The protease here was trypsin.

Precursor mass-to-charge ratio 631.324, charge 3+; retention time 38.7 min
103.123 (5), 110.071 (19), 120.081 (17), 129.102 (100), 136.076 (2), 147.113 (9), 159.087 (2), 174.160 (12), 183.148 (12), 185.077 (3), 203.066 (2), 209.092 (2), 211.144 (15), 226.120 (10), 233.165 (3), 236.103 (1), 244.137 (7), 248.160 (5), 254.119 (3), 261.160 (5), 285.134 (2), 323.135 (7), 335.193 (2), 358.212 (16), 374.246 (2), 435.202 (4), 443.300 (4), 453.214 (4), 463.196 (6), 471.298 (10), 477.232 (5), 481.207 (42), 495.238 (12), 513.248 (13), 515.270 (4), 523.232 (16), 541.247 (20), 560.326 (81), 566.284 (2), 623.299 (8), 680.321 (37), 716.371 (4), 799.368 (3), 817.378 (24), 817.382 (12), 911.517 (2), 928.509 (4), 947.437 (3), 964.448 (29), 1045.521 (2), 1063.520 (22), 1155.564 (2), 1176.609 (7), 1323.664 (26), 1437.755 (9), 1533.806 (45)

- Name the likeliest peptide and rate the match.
  DDKPLFLVFHGGSGSSTK
ID confidence: secure, 99%
Could also be: none in contention

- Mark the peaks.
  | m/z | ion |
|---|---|
| 147.113 | y1 |
| 248.160 | y2 |
| 335.193 | y3 |
| 566.284 | y6 |
| 623.299 | y7 |
| 680.321 | y8 |
| 817.378 | y9 |
| 964.448 | y10 |
| 1063.520 | y11 |
| 1176.609 | y12 |
| 1323.664 | y13 |
| 1533.806 | y15 |
| 716.371 | b6 |
| 928.509 | b8 |
| 129.102 | y1-H2O |
| 799.368 | y9-H2O |
| 203.066 | a2 |
| 358.212 | internal-PLF |
| 374.246 | internal-LFL |
| 471.298 | internal-PLFL |
| 110.071 | imm(H) |
| 120.081 | imm(F) |

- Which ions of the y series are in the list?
  y1, y2, y3, y6, y7, y8, y9, y10, y11, y12, y13 and y15.